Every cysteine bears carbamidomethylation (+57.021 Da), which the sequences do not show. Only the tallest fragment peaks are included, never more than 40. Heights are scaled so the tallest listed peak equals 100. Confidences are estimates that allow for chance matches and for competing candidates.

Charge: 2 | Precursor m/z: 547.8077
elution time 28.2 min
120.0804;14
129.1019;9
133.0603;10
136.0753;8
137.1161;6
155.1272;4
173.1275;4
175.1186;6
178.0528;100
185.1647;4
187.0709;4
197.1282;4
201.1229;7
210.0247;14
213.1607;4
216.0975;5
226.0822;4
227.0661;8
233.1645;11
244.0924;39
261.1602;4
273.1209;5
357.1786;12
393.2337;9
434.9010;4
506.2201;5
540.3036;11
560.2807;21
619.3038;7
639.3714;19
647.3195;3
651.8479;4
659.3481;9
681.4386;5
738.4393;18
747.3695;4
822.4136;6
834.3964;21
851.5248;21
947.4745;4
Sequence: DQLVVFHTK(+8.01)
P(correct): 99%
Elemental formula: C44[13C]6H79N11[15N]2O14
Precursor mass error: -0.3 ppm
Backbone bonds with an ion: 6 of 8
Organism: Homo sapiens
Precursor neutral mass: 1093.601 Da
Order not fixed by the main ion series: D1-Q2, H7-T8
Assigned peaks: 120.0804 (imm(F)), 137.1161 (y1-H2O), 155.1272 (y1), 216.0975 (a2), 226.0822 (b2-H2O), 227.0661 (b2-NH3), 244.0924 (b2), 357.1786 (b3), 393.2337 (y3), 540.3036 (y4), 639.3714 (y5), 738.4393 (y6), 822.4136 (b7-NH3), 851.5248 (y7)

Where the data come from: The sample was prepared from Homo sapiens. The study asks how the stress granule nucleator G3BP1 partitions mRNAs and proteins under arsenite-induced oxidative stress in prostate cancer PC-3 cells. For proteomics, APEX proximity labelling compared heavy SILAC cells expressing APEX-G3BP1 with light SILAC cells expressing empty APEX vector, with or without arsenite. Biotinylated proteins were pulled down with streptavidin and the light and heavy samples were mixed per run. Conditions of this sample: strain: PC-3; material: cells; extract: streptavidin pull-down of APEX-biotinylated proteins; silac mix: light empty-vector APEX control and heavy APEX-G3BP1. Proteolysis: trypsin. Fragment spectra were generated by HCD and measured on Orbitrap Fusion Lumos.